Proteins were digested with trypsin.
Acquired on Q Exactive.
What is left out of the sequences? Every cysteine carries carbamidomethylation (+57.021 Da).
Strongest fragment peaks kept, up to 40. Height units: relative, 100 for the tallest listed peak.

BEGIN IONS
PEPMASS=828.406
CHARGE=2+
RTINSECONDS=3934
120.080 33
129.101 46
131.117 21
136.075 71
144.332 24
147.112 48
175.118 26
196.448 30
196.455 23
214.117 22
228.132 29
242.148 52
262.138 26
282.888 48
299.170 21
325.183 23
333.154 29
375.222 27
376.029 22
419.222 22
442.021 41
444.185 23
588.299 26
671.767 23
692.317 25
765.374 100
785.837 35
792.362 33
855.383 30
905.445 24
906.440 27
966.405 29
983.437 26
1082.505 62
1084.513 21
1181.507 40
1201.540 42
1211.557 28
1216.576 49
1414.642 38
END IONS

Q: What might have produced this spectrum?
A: IQGFQVQYSDAQSGK, probability 99%

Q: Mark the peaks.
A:
y1 147.112
y4 419.222
y7 692.317
y8 855.383
y9 983.437
y10 1082.505
y13 1414.642
b2 242.148
b3 299.170
y1-H2O 129.101
y9-NH3 966.405
QGF internal 333.154
imm(F) 120.080
imm(Y) 136.075

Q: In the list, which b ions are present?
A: b2 and b3.